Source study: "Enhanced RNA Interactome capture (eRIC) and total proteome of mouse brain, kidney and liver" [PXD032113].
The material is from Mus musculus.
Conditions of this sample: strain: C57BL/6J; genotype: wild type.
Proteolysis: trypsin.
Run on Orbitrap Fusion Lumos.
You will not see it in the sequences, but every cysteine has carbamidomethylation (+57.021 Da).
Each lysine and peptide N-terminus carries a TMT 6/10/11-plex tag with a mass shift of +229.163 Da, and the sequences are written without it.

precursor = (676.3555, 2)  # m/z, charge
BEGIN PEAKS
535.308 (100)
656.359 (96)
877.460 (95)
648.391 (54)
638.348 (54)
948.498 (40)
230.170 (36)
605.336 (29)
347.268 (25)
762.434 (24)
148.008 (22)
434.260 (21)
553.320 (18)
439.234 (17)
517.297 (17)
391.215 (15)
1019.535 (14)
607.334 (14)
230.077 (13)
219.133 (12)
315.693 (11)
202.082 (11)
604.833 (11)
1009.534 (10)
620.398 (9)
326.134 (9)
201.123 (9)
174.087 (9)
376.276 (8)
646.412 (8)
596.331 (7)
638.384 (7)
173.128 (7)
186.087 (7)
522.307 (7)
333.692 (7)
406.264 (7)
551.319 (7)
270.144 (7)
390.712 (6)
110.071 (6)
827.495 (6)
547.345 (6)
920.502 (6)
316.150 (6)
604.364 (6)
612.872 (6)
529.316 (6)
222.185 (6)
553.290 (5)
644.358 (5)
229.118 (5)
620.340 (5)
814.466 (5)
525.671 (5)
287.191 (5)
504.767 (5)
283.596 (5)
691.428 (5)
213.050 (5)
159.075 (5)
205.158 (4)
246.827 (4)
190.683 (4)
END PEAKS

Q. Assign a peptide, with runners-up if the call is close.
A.
1. GFTLNDAANSL: confident, 99%

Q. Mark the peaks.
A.
mz,ion
201.123,y2-H2O
219.133,y2
230.170,intact tag
287.191,b1
316.150,y3-NH3
406.264,a2
434.260,b2
517.297,b3-H2O
535.308,b3
620.398,a4
648.391,b4
762.434,b5
877.460,b6
920.502,a7
948.498,b7
1019.535,b8

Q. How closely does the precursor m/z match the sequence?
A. The calculated m/z comes out at 676.3564, for an error of -1.3 ppm.

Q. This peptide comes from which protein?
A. Leucine-rich PPR motif-containing protein, mitochondrial (Lrpprc, Q6PB66), residues 1098 to 1108.

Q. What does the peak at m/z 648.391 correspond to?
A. The ion at m/z 648.391 is b4, corresponding to the first 4 residues (GFTL), charge 1+.